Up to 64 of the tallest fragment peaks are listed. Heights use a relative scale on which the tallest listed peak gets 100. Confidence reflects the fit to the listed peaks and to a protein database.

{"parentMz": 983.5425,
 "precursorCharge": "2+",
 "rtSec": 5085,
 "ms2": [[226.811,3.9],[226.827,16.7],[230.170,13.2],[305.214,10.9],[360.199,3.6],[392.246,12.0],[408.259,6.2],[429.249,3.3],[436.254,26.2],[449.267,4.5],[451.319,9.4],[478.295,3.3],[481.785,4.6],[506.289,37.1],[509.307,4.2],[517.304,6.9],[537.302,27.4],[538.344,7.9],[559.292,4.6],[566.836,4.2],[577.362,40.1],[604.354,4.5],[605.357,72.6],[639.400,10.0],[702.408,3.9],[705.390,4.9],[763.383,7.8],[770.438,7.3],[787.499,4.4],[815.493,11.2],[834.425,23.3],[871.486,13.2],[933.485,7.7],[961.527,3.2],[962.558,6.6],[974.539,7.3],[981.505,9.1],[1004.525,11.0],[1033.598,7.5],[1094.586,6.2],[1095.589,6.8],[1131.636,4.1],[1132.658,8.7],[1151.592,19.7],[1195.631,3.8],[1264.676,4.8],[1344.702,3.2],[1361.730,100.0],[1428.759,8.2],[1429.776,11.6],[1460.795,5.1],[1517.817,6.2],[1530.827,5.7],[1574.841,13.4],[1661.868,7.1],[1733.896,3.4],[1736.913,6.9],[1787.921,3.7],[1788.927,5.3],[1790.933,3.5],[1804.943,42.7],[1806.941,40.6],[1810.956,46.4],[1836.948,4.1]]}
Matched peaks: {"intact tag": 305.214, "y4": 360.199, "b1": 392.246, "internal PIFA": 429.249, "b2": 449.267, "a3": 478.295, "b3": 506.289, "y6": 559.292, "a4": 577.362, "b4": 605.357, "b5": 702.408, "y8": 763.383, "a6": 787.499, "b6": 815.493, "y9": 834.425, "y10": 933.485, "b7": 962.558, "precursor-H2O 2+": 974.539, "y11": 1004.525, "b8": 1033.598, "b9": 1132.658, "y12": 1151.592, "y13": 1264.676, "y14-NH3": 1344.702, "y14": 1361.730, "y15": 1460.795, "y16": 1517.817, "y17": 1574.841}
Proposed sequence: (tmtpro)-SGGVPIFAVAGFAQGGAR
Match probability: 99%
Mass error: -2.7 ppm
Matched intensity: 53%
Backbone bonds with an ion: 12 of 17
Organism: Bdellovibrio bacteriovorus
Order not shown by the fragments: G11-F12, A13-Q14, G15-R18

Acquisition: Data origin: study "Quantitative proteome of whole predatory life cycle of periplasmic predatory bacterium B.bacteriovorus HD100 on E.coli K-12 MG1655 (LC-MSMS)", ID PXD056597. The material is from Bdellovibrio bacteriovorus HD100. Experimental condition: strain: HD100 and K-12 MG1655; material: cell pellet; genotype: wild type; medium: Ca/HEPES buffer. Proteins were cut into peptides with trypsin. The peptides were measured on Orbitrap Fusion Lumos.